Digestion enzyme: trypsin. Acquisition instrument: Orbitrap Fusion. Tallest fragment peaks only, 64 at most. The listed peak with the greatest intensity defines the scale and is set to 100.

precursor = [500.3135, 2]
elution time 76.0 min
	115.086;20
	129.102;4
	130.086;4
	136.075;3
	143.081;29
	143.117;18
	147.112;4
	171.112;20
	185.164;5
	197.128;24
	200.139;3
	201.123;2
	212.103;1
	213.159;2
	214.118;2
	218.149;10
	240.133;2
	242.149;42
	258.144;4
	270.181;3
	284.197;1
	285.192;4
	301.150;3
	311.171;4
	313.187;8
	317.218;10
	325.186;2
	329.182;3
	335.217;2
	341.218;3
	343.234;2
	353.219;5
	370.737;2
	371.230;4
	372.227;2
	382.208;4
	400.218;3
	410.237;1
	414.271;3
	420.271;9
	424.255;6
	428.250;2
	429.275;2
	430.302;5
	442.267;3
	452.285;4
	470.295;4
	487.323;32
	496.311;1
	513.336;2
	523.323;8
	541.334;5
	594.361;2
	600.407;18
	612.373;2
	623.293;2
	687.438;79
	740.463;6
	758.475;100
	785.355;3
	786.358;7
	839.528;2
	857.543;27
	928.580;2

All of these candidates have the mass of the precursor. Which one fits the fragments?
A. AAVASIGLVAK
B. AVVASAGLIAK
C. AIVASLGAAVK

A

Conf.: confident, 99%
Labelled peaks: 115.086: a2, 129.102: y1-H2O, 130.086: y1-NH3, 143.081: b2, 143.117: internal AV-CO, 147.112: y1, 171.112: internal AV, 185.164: internal LV-CO, 200.139: y2-H2O, 201.123: y2-NH3, 213.159: internal LV, 218.149: y2, 240.133: internal VAS-H2O, 242.149: b3, 258.144: internal VAS, 270.181: internal GLV, 284.197: internal IGL, 285.192: a4, 313.187: b4, 317.218: y3, 329.182: internal AVAS, 335.217: y7-H2O++, 341.218: internal GLVA, 370.737: y8-H2O++, 371.230: y8-NH3++, 382.208: b5-H2O, 400.218: b5, 420.271: y9-H2O++, 429.275: y9++, 430.302: y4, 470.295: y5-NH3, 487.323: y5, 600.407: y6, 687.438: y7, 740.463: y8-H2O, 758.475: y8, 839.528: y9-H2O, 857.543: y9, 928.580: y10